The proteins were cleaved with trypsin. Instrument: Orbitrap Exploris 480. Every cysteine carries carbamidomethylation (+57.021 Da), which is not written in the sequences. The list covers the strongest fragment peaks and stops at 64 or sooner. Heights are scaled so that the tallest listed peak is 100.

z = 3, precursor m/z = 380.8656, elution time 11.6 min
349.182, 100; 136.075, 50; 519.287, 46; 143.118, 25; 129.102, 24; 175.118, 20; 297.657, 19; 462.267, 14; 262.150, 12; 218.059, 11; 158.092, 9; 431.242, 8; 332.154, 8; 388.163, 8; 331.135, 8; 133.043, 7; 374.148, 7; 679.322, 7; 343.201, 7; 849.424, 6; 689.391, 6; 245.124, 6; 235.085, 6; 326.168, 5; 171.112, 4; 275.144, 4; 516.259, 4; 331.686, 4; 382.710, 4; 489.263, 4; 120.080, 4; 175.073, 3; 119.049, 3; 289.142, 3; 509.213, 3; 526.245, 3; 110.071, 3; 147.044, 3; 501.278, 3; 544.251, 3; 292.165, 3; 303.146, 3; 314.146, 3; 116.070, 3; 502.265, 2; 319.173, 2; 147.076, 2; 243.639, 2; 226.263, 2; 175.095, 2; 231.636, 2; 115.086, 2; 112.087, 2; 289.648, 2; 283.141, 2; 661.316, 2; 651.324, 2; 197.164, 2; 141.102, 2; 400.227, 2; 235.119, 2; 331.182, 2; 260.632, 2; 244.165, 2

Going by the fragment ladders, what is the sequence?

Precursor: m/z 380.8656; charge: 3+; neutral mass: 1139.575 Da.

Reading the y ions from the C-terminus, with water plus a proton (19.018) as the start:
y1 175.118: +156.100 = R
y2 262.150: +87.032 = S
y3 349.182: +87.032 = S
y4 462.267: +113.085 = L/I
y5 519.287: +57.020 = G
y7 689.391: +170.104 = possibly A + V, or G + L/I (order not shown)
y8 849.424: +160.033 = C(+57.02)
Step from the final y ion to the whole peptide (MH+): 291.16 = possibly K + Y (order not shown)

Start at 1.007 (a proton) and follow the b series from the N-terminus:
b2 292.165: +291.158 = possibly K + Y (order not shown)
b4 509.213: +217.048 = possibly C(+57.02) + G (order not shown)
b6 679.322: +170.109 = possibly A + V, or G + L/I (order not shown)

b 509.213 plus y 689.391 differs from the neutral mass plus two protons by 57.01 = G
b 509.213 plus y 519.287 differs from the neutral mass plus two protons by 113.09 = L/I

Result: {291.158}CGLGLSSR, incomplete where a mass is shown. L is written for L/I.

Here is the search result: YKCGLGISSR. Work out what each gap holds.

YK accounts for the 291.158 gap (calc. 291.158).
Whole peptide: calculated 1139.576 Da, measured 1139.575.

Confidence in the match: 99%
Labelled peaks:
349.182	y3
136.075	imm(Y)
519.287	y5
143.118	internal GL-CO
175.118	y1
462.267	y4
262.150	y2
218.059	internal CG
158.092	y1-NH3
332.154	y3-NH3
388.163	internal CGLG
133.043	imm(C(cam))
679.322	b6
849.424	y8
689.391	y7
245.124	y2-NH3
171.112	internal GL
489.263	y9++
175.073	internal SS
509.213	b4
501.278	y5-H2O
292.165	b2
502.265	y5-NH3
147.076	internal SS-CO
175.095	y3++
231.636	y4++
112.087	imm(R-NH3)
661.316	b6-H2O
651.324	a6